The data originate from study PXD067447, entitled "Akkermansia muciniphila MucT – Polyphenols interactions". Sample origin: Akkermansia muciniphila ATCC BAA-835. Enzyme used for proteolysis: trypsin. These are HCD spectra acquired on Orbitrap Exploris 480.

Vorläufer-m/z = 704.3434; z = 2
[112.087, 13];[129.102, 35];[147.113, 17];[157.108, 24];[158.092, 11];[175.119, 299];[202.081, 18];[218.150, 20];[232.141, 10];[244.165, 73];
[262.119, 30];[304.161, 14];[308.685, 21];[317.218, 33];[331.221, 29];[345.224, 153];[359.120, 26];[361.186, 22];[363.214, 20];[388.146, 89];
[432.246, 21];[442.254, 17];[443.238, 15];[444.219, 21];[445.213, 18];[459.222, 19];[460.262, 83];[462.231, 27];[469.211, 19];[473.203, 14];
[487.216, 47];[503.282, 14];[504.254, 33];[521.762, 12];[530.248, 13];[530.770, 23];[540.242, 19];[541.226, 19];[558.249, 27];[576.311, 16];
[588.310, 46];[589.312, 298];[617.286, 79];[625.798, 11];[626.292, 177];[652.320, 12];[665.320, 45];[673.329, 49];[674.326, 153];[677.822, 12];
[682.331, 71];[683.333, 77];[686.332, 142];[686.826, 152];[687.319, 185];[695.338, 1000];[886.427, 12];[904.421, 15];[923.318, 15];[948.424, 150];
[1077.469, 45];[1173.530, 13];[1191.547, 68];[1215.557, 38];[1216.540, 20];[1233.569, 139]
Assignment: RAFETPMDERR (prob. 99%)
Chemical formula: C58H94N20O19S; Calculated mass: 1406.6725 Da; Bond coverage: 5 of 10; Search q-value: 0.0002; Protein's organism: Akkermansia muciniphila; Measured neutral mass: 1406.672 Da
Fragment assignments:
- 112.09: imm(R-NH3)
- 157.11: y1-H2O
- 158.09: y1-NH3
- 175.12: y1
- 331.22: y2
- 442.25: y3-H2O
- 443.24: y3-NH3
- 460.26: y3
- 504.25: b4
- 617.29: b10++
- 626.29: y10++
- 695.34: parent-H2O++
- 886.43: y7-H2O
- 904.42: y7
- 948.42: b8
- 1077.47: b9
- 1215.56: b10-H2O
- 1216.54: b10-NH3
- 1233.57: b10